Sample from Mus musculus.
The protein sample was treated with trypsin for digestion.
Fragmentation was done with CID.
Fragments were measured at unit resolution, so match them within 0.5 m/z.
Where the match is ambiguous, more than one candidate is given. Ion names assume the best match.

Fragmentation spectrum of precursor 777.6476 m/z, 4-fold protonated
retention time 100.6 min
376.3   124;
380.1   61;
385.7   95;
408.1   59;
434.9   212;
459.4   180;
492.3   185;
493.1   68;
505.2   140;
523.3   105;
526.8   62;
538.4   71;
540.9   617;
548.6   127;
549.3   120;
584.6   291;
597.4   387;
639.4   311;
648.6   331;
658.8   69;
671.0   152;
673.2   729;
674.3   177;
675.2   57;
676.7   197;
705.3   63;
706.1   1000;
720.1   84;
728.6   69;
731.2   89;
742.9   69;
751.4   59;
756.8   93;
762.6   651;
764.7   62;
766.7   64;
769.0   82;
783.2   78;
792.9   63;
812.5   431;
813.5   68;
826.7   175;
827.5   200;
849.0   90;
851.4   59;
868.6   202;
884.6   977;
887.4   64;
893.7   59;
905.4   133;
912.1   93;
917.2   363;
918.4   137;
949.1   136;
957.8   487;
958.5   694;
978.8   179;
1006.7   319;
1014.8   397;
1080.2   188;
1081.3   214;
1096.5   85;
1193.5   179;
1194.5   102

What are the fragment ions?
376.3 [y1] | 434.9 [y5^2+] | 492.3 [y6^2+] | 1096.5 [y7] | 648.6 [y9^2+] | 706.1 [y10^2+] | 762.6 [y11^2+] | 826.7 [y12^2+] | 884.6 [y13^2+] | 957.8 [y14^2+] | 1014.8 [y15^2+] | 676.7 [y15^3+] | 731.2 [y16^3+] | 812.5 [y18^3+] | 505.2 [b2] | 673.2 [b4] | 917.2 [b6] | 1080.2 [b7] | 1193.5 [b8] | 597.4 [b8^2+] | 792.9 [b11^2+] | 1006.7 [b15^2+] | 851.4 [y5-NH3] | 949.1 [y14-H2O^2+] | 868.6 [y20^3+ or y5] | 674.3 [b4 M+1] | 918.4 [b6 M+1] | 1194.5 [b8 M+1]

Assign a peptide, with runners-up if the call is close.
  [TMT6plex]-C[Carbamidomethyl]DPAPFYLFDEIDQALDAQHRK[TMT6plex] (near certain)

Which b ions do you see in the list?
b2, b4, b6, b7, b8, b11 and b15.

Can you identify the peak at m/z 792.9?
Peak m/z 792.9 -> b11^2+: the first 11 residues (CDPAPFYLFDE), charge 2+.

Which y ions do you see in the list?
y1, y5, y6, y7, y9, y10, y11, y12, y13, y14, y15, y16 and y18.

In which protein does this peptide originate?
Structural maintenance of chromosomes protein 3 (Smc3, Q9CW03), residues 1134 to 1155.